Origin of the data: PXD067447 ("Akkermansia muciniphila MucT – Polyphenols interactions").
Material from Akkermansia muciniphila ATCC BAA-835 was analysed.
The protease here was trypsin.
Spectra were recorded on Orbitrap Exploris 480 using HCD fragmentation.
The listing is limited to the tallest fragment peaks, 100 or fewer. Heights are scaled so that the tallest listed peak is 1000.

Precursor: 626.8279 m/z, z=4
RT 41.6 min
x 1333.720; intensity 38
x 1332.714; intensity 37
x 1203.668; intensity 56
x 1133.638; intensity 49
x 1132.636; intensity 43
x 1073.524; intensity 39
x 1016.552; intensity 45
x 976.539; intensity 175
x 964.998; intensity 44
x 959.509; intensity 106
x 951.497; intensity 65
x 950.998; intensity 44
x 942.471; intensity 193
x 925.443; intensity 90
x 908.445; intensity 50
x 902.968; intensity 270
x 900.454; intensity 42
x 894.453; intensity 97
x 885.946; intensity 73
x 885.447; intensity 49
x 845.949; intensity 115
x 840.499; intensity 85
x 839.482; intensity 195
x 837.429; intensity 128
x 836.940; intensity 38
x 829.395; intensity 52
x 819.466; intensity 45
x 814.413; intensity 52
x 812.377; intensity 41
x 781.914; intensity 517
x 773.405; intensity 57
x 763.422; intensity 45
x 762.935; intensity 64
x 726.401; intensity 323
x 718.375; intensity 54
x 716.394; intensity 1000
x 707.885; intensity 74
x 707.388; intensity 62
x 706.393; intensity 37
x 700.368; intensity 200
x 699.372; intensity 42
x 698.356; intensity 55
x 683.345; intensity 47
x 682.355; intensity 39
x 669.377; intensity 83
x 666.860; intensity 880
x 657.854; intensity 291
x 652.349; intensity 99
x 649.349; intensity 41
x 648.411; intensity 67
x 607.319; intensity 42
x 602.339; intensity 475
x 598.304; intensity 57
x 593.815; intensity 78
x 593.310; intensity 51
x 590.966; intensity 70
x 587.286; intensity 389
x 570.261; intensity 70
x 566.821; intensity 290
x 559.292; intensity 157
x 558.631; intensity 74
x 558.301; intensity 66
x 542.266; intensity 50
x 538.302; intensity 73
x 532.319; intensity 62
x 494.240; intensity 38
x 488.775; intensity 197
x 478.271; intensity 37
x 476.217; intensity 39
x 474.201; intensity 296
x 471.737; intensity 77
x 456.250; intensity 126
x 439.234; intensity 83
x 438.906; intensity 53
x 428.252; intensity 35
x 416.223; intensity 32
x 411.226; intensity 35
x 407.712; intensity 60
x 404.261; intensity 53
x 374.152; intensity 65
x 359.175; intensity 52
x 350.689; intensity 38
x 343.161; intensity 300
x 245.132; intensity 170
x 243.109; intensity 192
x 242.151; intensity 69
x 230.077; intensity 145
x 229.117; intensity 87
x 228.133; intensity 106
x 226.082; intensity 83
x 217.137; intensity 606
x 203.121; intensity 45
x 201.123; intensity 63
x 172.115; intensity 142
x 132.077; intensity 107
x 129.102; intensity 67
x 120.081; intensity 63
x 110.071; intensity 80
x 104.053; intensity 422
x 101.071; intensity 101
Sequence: MINDLINQMVEAGVHLGHQTRK
Estimated probability: 99%
Alternatives: none
Mods: none
Chemical formula: C106H178N34O32S2
Explained intensity: 79%
Bonds covered: 17 of 21
Protein match: Small ribosomal subunit protein uS2 (rpsB, B2UPX6)
Position in protein: 1-22
Taxon: Akkermansia muciniphila
Observed mass: 2503.282 Da
Annotation:
imm Q	101.071
imm M	104.053
imm H	110.071
y1-H2O	129.102
int DL-CO	201.123
a2	217.137
int IN	228.133
int DL	229.117
int ND	230.077
int NQ	243.109
b2	245.132
int IND	343.161
b3	359.175
int NQM	374.152
y3	404.261
b4	474.201
y8²⁺	488.775
y4	532.319
y10-NH3²⁺	558.301
a5	559.292
y10²⁺	566.821
b5-NH3	570.261
b5	587.286
y11²⁺	602.339
y5-NH3	652.349
y12-H2O²⁺	657.854
y12²⁺	666.860
y5	669.377
b6-H2O	682.355
b6-NH3	683.345
b6	700.368
y13-H2O²⁺	707.388
y13-NH3²⁺	707.885
y13²⁺	716.394
y6	726.401
y14-NH3²⁺	773.405
y14²⁺	781.914
b7	814.413
y15-H2O²⁺	836.940
y15-NH3²⁺	837.429
y7	839.482
y15²⁺	845.949
y16-NH3²⁺	894.453
y16²⁺	902.968
b8-NH3	925.443
b8	942.471
y17-NH3²⁺	950.998
y17-NH3²⁺ 13C	951.497
y17²⁺	959.509
y8	976.539
y10	1132.636
y10 13C	1133.638
y11	1203.668
y12	1332.714
y12 13C	1333.720